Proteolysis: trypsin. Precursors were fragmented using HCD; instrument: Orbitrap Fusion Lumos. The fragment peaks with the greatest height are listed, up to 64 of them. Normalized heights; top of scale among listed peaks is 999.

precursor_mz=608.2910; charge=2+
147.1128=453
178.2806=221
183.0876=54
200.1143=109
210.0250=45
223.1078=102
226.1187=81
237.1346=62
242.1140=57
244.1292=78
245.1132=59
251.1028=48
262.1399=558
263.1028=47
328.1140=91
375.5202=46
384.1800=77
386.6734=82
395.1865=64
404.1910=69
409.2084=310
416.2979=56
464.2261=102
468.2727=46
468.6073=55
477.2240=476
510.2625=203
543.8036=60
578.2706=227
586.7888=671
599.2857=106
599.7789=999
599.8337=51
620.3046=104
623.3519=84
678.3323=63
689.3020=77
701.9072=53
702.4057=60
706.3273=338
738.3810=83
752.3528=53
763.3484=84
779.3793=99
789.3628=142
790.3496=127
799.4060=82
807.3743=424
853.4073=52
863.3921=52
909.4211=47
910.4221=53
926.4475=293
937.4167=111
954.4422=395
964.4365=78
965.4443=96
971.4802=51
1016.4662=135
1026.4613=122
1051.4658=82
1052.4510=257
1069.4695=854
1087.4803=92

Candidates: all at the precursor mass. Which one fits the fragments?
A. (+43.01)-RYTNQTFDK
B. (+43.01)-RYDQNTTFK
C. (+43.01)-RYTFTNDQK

A fits best. The counts of b and y ions that match are 14 for A, 6 for B and 7 for C.

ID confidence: 90%
Labelled peaks:
m/z 147.1128: y_1
m/z 200.1143: b_1
m/z 244.1292: y_2-H2O
m/z 245.1132: y_2-NH3
m/z 262.1399: y_2
m/z 263.1028: FD internal
m/z 395.1865: b_6-H2O++
m/z 404.1910: b_6++
m/z 409.2084: y_3
m/z 464.2261: b_3
m/z 578.2706: b_4
m/z 599.2857: p-H2O++
m/z 599.7789: p-NH3++
m/z 620.3046: y_5-H2O
m/z 678.3323: a_5
m/z 689.3020: b_5-NH3
m/z 706.3273: b_5
m/z 752.3528: y_6
m/z 779.3793: a_6
m/z 789.3628: b_6-H2O
m/z 790.3496: b_6-NH3
m/z 807.3743: b_6
m/z 853.4073: y_7
m/z 926.4475: a_7
m/z 937.4167: b_7-NH3
m/z 954.4422: b_7
m/z 1016.4662: y_8
m/z 1051.4658: b_8-H2O
m/z 1052.4510: b_8-NH3
m/z 1069.4695: b_8